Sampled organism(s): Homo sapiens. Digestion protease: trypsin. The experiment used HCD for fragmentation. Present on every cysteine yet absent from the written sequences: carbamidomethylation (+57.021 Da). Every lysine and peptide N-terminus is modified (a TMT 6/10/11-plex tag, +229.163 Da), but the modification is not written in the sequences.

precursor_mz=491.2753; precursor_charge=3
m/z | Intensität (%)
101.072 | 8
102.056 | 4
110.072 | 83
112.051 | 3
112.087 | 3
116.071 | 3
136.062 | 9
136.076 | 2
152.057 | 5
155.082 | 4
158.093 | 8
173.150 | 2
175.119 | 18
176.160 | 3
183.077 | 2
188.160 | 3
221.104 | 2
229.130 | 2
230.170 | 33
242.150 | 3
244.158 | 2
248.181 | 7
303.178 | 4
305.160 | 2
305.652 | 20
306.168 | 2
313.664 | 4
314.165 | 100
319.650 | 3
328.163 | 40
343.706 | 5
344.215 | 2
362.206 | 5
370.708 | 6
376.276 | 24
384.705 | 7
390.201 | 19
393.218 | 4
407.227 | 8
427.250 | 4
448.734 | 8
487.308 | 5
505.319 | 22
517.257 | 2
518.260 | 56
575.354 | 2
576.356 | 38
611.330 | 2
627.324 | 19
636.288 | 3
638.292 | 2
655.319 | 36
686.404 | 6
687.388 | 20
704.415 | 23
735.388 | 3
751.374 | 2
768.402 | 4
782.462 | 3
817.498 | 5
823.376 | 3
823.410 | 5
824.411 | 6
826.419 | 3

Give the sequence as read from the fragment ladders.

Given a precursor m/z of 491.2753 and a charge of 3+, the neutral mass equals 1470.804 Da.

y series from the C-terminal end, starting value H2O + H+ (19.018):
y1 376.276: +357.258 = K(+229.16)
y2 505.319: +129.043 = E
y3 576.356: +71.037 = A
y4 704.415: +128.059 = Q
y5 817.498: +113.083 = L/I
From the final y ion to the whole peptide (MH+): 654.31 = unidentified residues

Series: b; read from: N-terminus; start: a proton (1.007):
b1 390.201: +389.194 = C(+57.02) with the terminal +229.16
b2 518.260: +128.059 = Q
b3 655.319: +137.059 = H
b4 768.402: +113.083 = L/I

CQHLQAEK, calculated mass 1470.802 Da, is the peptide that was matched. Telling L from I takes more than these masses.

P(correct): 0.99
Peaks accounted for: 101.07 [Q immonium], 102.06 [E immonium], 110.07 [H immonium], 230.17 [whole tag], 242.15 [int(LQ)], 244.16 [y2-H2O²⁺], 319.65 [b3-NH3²⁺], 328.16 [b3²⁺], 343.71 [y4-H2O²⁺], 362.21 [a1], 376.28 [y1], 384.71 [b4²⁺], 390.20 [b1], 448.73 [b5²⁺], 487.31 [y2-H2O], 505.32 [y2], 518.26 [b2], 576.36 [y3], 627.32 [a3], 638.29 [b3-NH3], 655.32 [b3], 686.40 [y4-H2O], 687.39 [y4-NH3], 704.42 [y4], 751.37 [b4-NH3], 768.40 [b4], 817.50 [y5]